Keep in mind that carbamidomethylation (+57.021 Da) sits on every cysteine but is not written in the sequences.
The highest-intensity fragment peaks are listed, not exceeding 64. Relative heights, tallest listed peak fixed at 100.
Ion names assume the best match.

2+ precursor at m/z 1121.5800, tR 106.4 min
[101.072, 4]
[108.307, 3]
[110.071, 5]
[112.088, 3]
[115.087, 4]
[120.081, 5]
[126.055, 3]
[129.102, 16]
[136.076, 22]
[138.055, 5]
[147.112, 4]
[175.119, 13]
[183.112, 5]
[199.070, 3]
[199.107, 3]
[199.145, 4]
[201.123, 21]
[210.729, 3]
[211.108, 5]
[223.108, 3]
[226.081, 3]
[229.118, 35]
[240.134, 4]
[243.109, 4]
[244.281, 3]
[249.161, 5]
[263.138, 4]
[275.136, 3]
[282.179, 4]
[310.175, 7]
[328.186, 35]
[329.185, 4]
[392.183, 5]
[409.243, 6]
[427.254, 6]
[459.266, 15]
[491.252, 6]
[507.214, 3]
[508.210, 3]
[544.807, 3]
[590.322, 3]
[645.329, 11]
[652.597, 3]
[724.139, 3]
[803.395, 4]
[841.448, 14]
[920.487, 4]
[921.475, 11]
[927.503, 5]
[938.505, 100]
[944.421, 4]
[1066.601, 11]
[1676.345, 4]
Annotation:
101.072	Q immonium
112.088	R-NH3 immonium
136.076	Y immonium
175.119	y(1)
199.145	internal VV
201.123	a(2)
211.108	b(2)-H2O
229.118	b(2)
243.109	internal NQ
263.138	internal VY
310.175	b(3)-H2O
328.186	b(3)
392.183	internal YLD
409.243	b(4)-H2O
427.254	b(4)
459.266	y(4)
491.252	internal VYLD
590.322	b(5)
645.329	y(6)
841.448	y(8)
920.487	y(9)-H2O
921.475	y(9)-NH3
938.505	y(9)
1066.601	y(10)
Candidate sequences:
#1 EVVVYLDDNQKPPVGEGLNR via the M+1 peak - fairly high
Bond coverage: 10 of 19; From protein: Nuclear pore complex protein Nup98-Nup96 (NUP98, P52948); Position in protein: 798-817

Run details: This sample is of Homo sapiens origin. Conditions of this sample: material: fibroblast cells; treatment: interleukin 1-beta; extract: nuclear protein fraction; method: data-dependent LC-MS/MS, Q Exactive, label-free. The protein sample was treated with trypsin for digestion. Fragmented by HCD.